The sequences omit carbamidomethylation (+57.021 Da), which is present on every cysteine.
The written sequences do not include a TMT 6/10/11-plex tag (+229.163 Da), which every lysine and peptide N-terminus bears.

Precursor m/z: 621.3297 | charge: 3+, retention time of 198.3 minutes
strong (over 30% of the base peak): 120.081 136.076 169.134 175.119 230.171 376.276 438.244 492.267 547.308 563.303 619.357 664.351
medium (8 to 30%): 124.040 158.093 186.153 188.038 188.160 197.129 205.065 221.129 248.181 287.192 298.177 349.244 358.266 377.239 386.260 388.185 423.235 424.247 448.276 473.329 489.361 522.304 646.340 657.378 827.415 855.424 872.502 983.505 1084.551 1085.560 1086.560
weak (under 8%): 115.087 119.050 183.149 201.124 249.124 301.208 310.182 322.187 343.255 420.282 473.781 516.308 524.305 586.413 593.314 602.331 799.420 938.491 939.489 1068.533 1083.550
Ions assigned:
230.171: cleaved tag
136.076: Imm-Y
619.357: y5
563.303: b3
120.081: Imm-F
664.351: b4
175.119: y1
827.415: b5
377.239: b1
646.340: b4-H2O
423.235: y3
872.502: y8-CH4SO
158.093: y1-NH3
448.276: b2
522.304: y4
983.505: b7
349.244: a1
298.177: internal-PVT
799.420: a5
310.182: y5²⁺
322.187: y2
420.282: a2
602.331: y5-NH3
Hits: {"FADTYVGM(ox)IPVTFR": 0.99}
Mass error: +1.4 ppm
Cleavages seen: 11 of 13
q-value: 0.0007
Measured neutral mass: 1860.967 Da
Order taken from the database: V6-G7, M8-I9

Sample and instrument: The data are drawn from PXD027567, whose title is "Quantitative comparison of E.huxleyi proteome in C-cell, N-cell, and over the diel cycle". organism=Emiliania huxleyi. The protease used was trypsin. Instrument: Q Exactive HF; fragmentation: HCD.